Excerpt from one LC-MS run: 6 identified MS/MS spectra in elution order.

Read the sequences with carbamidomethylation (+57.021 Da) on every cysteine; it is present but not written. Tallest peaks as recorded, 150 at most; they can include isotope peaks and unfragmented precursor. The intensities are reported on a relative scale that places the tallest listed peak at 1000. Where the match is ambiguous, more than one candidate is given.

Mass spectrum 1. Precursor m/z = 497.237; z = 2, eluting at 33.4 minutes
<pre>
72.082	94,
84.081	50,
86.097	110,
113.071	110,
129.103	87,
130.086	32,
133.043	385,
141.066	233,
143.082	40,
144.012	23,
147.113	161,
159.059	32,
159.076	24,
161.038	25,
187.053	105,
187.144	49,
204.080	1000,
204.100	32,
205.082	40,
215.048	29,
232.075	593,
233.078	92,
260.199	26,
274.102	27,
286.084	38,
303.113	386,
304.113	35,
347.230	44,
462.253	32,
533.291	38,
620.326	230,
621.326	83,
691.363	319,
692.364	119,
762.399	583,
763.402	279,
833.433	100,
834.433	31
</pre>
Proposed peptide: CAAASADSIK, probability 99%
Cleavages seen: 9 of 9 | Source protein: Uncharacterized protein (THAPSDRAFT_20603, B8BSY9)
Assigned peaks:
ion	m/z
Imm-K-NH3	84.081
Imm-L/I	86.097
y1-H2O	129.103
y1-NH3	130.086
a1	133.043
int AS-H2O	141.066
int AA	143.082
y1	147.113
int AS	159.076
a2	204.080
a2 isotope	205.082
b2	232.075
b2 isotope	233.078
y2	260.199
int SAD	274.102
b3	303.113
b3 isotope	304.113
y3	347.230
y4	462.253
y5	533.291
y6	620.326
y6 isotope	621.326
y7	691.363
y7 isotope	692.364
y8	762.399
y8 isotope	763.402
y9	833.433
y9 isotope	834.433

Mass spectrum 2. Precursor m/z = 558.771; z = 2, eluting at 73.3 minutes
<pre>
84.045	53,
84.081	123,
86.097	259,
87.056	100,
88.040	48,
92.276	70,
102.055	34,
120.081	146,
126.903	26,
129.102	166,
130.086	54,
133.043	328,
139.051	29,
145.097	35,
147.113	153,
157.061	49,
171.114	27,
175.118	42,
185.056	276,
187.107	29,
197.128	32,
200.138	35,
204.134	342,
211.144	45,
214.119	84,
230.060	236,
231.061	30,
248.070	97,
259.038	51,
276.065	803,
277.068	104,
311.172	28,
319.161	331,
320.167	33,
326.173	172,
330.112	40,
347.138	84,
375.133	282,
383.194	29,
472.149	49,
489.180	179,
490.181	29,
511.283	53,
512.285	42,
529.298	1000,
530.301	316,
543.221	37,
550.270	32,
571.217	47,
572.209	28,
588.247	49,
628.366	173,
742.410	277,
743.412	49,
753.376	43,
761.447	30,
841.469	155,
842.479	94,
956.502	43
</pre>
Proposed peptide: CDVNVPLDGK, probability 99%
Cleavages seen: 8 of 9
Assigned peaks:
ion	m/z
Imm-K-NH3	84.081
Imm-L/I	86.097
Imm-N	87.056
Imm-D	88.040
y1-H2O	129.102
y1-NH3	130.086
a1	133.043
y1	147.113
y2-NH3	187.107
int VP	197.128
y2	204.134
int PL	211.144
int VN	214.119
a2	248.070
b2	276.065
b2 isotope	277.068
int NVP	311.172
y3	319.161
y3 isotope	320.167
int PLD	326.173
a3	347.138
b3	375.133
int PLDG	383.194
b4-NH3	472.149
b4	489.180
b4 isotope	490.181
y5-H2O	511.283
y5	529.298
y5 isotope	530.301
b5-NH3	571.217
b5	588.247
y6	628.366
y7	742.410
y7 isotope	743.412
y8	841.469
y8 isotope	842.479
y9	956.502

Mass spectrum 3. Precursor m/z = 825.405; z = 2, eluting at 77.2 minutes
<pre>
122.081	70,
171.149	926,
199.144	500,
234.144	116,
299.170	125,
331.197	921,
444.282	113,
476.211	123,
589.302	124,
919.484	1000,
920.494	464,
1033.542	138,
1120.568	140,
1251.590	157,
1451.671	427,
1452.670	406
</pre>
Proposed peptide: VVDDTSNPTYNLPSK, probability 99%
Cleavages seen: 7 of 14 | Source protein: FAD-binding PCMH-type domain-containing protein (THAPSDRAFT_bd1810, B8LE89)
Assigned peaks:
ion	m/z
a2	171.149
b2	199.144
y2	234.144
y3	331.197
y4	444.282
int NPTY	476.211
int PTYNL	589.302
y8	919.484
y8 isotope	920.494
y9	1033.542
y10	1120.568
y13	1451.671
y13 isotope	1452.670

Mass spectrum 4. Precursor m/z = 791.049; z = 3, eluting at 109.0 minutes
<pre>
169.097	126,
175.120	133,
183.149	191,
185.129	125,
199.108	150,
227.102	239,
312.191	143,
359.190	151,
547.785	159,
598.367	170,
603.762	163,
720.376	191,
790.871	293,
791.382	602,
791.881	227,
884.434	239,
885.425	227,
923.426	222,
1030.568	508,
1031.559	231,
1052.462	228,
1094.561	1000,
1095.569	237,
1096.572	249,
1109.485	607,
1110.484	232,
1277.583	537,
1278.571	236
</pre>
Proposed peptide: AEQGSHVVDEGPAPITYM[Oxidation]NALR, probability 90%
Cleavages seen: 7 of 21 | Source protein: Major facilitator superfamily (MFS) profile domain-containing protein (THAPSDRAFT_22565, B8C1V2)
Assigned peaks:
ion	m/z
int PA	169.097
y1	175.120
int AL	185.129
int PIT	312.191
y9++	547.785
b12++	603.762
y7	884.434
b9	923.426
y9-CH4SO	1030.568
b10	1052.462
y9	1094.561
y9 isotope	1095.569
y9 2nd isotope	1096.572
b11	1109.485
b11 isotope	1110.484
b13	1277.583

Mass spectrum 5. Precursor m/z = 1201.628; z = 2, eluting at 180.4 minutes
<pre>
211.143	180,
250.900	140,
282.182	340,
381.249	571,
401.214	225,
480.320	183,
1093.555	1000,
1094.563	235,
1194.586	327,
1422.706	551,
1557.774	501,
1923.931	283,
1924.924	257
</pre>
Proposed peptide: APIVVTGDNIDLTPALSDYVNSK, probability 90%
Cleavages seen: 6 of 22 | Source protein: Light-repressed protein a (THAPSDRAFT_31006, B8BRE6)
Assigned peaks:
ion	m/z
int PI	211.143
b3	282.182
b4	381.249
b5	480.320
y10	1093.555
y10 isotope	1094.563
y11	1194.586
y13	1422.706

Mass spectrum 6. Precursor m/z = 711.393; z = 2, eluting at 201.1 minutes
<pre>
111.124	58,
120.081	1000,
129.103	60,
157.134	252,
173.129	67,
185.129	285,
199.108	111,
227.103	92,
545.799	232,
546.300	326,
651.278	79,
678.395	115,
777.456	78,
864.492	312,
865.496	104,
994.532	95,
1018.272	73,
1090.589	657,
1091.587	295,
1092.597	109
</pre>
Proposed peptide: LAFPESVVQYLR, probability 90%
Cleavages seen: 5 of 11 | Source protein: Pyruvate carboxylase (THAPSDRAFT_269908, B8CE42)
Assigned peaks:
ion	m/z
Imm-F	120.081
a2	157.134
b2	185.129
int PE-CO	199.108
int PE	227.103
y9++	545.799
y5	678.395
y6	777.456
y7	864.492
y7 isotope	865.496
y9	1090.589
y9 isotope	1091.587
y9 2nd isotope	1092.597

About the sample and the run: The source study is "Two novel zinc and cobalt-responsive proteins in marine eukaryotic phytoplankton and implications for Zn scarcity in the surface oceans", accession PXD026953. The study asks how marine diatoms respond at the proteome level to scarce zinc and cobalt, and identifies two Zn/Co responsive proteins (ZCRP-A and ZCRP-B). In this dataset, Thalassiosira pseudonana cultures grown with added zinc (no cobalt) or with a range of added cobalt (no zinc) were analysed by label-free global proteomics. Log-phase biomass pooled from duplicate cultures; SDS/HEPES lysis, DTT/iodoacetamide, magnetic bead (SP3-like) cleanup, overnight trypsin digestion; reverse-phase LC-MS/MS on a Q Exactive, technical triplicate injections, spectral counting. Sample details: organism: Thalassiosira pseudonana; strain: CCMP1335; material: whole cells; treatment: zinc added (no cobalt); time: log phase; medium: EDTA-buffered trace metal seawater medium. Enzyme: trypsin. Tandem mass spectra were obtained on Q Exactive.